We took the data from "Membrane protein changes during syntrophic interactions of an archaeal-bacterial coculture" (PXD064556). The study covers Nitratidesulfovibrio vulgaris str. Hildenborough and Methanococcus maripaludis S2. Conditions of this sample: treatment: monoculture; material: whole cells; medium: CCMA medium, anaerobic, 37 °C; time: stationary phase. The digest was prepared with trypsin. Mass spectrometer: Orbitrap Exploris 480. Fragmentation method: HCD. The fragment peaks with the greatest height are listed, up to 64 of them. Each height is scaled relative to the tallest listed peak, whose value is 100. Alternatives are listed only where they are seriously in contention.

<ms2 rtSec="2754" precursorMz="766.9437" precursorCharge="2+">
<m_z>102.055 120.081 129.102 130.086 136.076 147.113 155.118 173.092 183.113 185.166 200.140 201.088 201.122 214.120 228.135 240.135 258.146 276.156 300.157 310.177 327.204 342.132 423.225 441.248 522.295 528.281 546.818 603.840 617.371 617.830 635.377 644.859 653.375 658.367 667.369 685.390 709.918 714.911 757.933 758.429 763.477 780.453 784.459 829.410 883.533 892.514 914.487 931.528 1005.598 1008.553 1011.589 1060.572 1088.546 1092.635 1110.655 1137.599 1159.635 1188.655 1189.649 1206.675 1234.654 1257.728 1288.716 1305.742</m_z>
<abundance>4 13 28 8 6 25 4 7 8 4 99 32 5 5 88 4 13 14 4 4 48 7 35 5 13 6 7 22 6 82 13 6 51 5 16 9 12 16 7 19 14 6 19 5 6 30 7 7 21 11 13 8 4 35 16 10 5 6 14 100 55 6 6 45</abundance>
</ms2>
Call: NLVNSIEKLVFEK
Chance of being right: 50%
Runners-up: NIVNSIEKLVFEK (50%)
Observed mass: 1531.873 Da
Marked peaks (first sequence):
1206.675 y10
200.140 a2
228.135 b2
653.375 y11++
327.204 b3
1305.742 y11
1092.635 y9
423.225 y3
892.514 y7
129.102 y1-H2O
147.113 y1
603.840 y10++
1005.598 y8
758.429 prec-NH3++
1110.655 b10
763.477 y6
1189.649 y10-NH3
276.156 y2
522.295 y4
1011.589 b9
635.377 y5
120.081 imm(F)
258.146 y2-H2O
709.918 y12++
130.086 y1-NH3
546.818 y9++
757.933 prec-H2O++
528.281 b5
1257.728 b11
1288.716 y11-NH3
1188.655 y10-H2O
644.859 y11-NH3++
617.371 y5-H2O
441.248 b4
214.120 int VN
102.055 imm(E)
310.177 b3-NH3